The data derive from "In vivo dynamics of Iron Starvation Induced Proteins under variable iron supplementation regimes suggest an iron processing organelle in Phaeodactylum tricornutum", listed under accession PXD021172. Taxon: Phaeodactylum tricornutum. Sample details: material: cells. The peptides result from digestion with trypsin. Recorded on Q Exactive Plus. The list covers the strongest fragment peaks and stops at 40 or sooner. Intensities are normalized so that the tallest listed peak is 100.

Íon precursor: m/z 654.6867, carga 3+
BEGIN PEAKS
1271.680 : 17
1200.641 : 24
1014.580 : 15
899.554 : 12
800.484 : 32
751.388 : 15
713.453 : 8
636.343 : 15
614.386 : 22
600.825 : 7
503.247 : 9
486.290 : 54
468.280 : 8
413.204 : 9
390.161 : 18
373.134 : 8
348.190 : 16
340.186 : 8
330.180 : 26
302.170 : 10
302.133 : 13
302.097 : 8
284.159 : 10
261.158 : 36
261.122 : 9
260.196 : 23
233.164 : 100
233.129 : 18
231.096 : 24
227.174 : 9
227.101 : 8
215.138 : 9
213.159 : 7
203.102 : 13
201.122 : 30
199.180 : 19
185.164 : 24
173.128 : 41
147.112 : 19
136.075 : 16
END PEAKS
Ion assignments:
a2 233.16
y4 486.29
internal LS-28 173.13
b2 261.16
y7 800.48
internal LS 201.12
b3-18 330.18
internal TE 231.10
y11 1200.64
y2 260.20
y5 614.39
y1 147.11
y12 1271.68
b3 348.19
y12^2+ 636.34
y9 1014.58
y14^2+ 751.39
internal TE-28 203.10
internal TEA 302.13
y8 899.55
internal SIT-18 284.16
internal SIT 302.17
internal IT 215.14
internal AGED 373.13
y6 713.45
internal PEI 340.19
y4-18 468.28
internal PE 227.10
internal GED 302.10
y11^2+ 600.83
Proposed peptide: FLSITEAGEDVSVKPEIK 99%
Modified residues: none
Calculated monoisotopic mass: 1961.0357 Da
Precursor error: +1.3 ppm
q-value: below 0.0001
Protein match: Heat shock protein Hsp90 (HSP90, B7GEF7)
Residues: 102-119
Organism: Phaeodactylum tricornutum
Precursor neutral mass: 1961.038 Da